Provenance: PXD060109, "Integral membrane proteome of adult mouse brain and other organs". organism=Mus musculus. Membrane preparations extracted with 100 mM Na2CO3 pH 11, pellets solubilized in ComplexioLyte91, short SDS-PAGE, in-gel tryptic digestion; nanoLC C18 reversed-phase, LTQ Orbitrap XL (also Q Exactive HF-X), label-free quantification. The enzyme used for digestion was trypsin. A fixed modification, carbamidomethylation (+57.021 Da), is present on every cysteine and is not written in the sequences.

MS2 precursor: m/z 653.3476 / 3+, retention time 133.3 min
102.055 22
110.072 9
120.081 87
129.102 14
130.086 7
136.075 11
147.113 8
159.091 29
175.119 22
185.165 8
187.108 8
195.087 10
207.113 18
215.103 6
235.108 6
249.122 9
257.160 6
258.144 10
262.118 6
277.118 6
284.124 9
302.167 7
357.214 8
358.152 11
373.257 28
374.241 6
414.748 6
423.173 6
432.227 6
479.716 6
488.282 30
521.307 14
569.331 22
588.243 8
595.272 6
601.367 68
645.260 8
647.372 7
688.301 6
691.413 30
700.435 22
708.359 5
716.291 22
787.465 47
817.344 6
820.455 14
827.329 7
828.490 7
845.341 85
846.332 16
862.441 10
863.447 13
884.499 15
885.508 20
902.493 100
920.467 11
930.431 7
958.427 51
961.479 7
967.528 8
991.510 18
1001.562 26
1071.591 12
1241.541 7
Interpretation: KLEYISEGAFEGLFNLK (confident, 99%)
Modifications: none; Chemical formula: C92H140N20O27; Precursor error: +0.7 ppm; Matched intensity: 28%; Bonds covered: 9 of 16; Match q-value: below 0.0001
Annotated peaks: 102.055: Imm-E | 120.081: Imm-F | 129.102: y1-H2O | 130.086: y1-NH3 | 136.075: Imm-Y | 147.113: y1 | 357.214: y3-NH3 | 374.241: y3 | 432.227: b7++ | 488.282: internal LFNL | 521.307: y4 | 647.372: b5 | 691.413: y6 | 820.455: y7 | 863.447: b7 | 920.467: b8 | 967.528: y8 | 991.510: b9